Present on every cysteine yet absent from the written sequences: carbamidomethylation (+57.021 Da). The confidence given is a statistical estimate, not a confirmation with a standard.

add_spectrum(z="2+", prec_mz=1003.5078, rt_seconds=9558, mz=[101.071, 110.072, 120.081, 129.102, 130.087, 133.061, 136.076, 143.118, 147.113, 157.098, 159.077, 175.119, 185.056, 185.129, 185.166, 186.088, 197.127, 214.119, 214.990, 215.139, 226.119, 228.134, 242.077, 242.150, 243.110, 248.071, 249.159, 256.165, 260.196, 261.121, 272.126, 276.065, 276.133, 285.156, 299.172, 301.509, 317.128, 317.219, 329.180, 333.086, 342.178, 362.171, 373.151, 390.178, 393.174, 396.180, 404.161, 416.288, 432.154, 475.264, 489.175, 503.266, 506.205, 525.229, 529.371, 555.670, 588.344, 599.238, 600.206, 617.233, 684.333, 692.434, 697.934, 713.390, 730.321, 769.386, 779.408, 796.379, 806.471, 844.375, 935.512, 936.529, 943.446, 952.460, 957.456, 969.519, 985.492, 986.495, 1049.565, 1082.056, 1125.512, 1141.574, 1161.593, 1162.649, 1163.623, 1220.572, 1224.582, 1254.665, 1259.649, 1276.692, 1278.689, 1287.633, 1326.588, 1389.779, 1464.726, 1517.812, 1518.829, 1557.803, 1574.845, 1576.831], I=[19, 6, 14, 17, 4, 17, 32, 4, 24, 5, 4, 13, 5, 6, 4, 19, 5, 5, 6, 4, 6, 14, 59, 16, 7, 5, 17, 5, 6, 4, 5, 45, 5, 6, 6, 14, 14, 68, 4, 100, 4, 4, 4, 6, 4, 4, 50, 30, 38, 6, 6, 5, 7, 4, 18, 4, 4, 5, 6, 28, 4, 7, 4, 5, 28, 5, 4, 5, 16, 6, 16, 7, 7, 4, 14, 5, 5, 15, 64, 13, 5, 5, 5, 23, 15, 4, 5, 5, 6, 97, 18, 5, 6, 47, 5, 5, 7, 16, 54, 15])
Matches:
- DCGVGQININENYLVGLK, 0.99
Theoretical neutral mass: 2004.9939 Da; Backbone bonds with an ion: 16 of 17; Protein match: KN motif and ankyrin repeat domains 1 (KANK1, A0A8V0YAJ6); Protein positions: 759-776; Taxon: Gallus gallus; Order taken from the database: D1-C2
Assigned peaks:
333.086,b3
1276.692,y11
317.219,y3
1049.565,y9
1574.845,y14
404.161,a4
1389.779,y12
276.065,b2
432.154,b4
136.076,immonium Y
416.288,y4
730.321,b7
617.233,b6
147.113,y1
1162.649,y10
186.088,int(GQ)
101.071,immonium Q
529.371,y5
129.102,y1-H2O
935.512,y8
806.471,y7
242.150,int(QI)
317.128,int(CGV)
228.134,int(IN)
957.456,b9
692.434,y6
260.196,y2
489.175,b5
299.172,int(GQI)
1259.649,y11-NH3
285.156,int(VGQ)
600.206,b6-NH3
157.098,int(GV)
248.071,a2
214.119,int(GVG)
779.408,y14-NH3 2+
130.087,y1-NH3
342.178,int(NIN)

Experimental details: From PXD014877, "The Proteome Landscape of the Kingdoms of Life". Sample conditions: organism: Gallus gallus; fraction: high-pH fraction 7. The protease here was trypsin. The instrument was Q Exactive, and the fragmentation method was HCD.